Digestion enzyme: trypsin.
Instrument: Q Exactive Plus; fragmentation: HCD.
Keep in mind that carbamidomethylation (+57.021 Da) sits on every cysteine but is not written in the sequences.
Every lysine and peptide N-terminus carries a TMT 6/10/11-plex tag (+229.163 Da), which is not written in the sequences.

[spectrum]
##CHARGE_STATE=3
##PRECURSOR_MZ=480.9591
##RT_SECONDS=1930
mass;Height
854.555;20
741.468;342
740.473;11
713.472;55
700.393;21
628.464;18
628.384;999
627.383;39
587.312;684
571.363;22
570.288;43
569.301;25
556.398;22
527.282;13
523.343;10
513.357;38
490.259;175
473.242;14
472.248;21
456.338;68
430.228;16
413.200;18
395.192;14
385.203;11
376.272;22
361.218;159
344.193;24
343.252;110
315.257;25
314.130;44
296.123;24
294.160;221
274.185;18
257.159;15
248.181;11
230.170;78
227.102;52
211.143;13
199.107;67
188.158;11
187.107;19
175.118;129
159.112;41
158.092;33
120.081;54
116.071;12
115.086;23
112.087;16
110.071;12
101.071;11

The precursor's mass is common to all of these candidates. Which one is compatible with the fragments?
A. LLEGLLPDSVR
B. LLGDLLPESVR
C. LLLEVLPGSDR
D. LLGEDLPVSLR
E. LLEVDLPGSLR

B, sequence LLGDLLPESVR. Compare the matched b and y ions: 5 for A, 13 for B, 3 for C, 5 for D and 3 for E.

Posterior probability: 99%
Assigned peaks: 175.118 = y1 | 274.185 = y2 | 361.218 = y3 | 490.259 = y4 | 587.312 = y5 | 294.160 = y5^2+ | 700.393 = y6 | 343.252 = b1 | 456.338 = b2 | 513.357 = b3 | 628.384 = b4 | 741.468 = b5 | 854.555 = b6 | 158.092 = y1-NH3 | 257.159 = y2-NH3 | 344.193 = y3-NH3 | 472.248 = y4-H2O | 569.301 = y5-H2O | 570.288 = y5-NH3 | 315.257 = a1 | 713.472 = a5 | 159.112 = internal SV-CO | 187.107 = internal SV | 199.107 = internal PE-CO | 211.143 = internal LP | 227.102 = internal PE | 413.200 = internal PESV | 112.087 = immonium R-NH3 | 230.170 = intact tag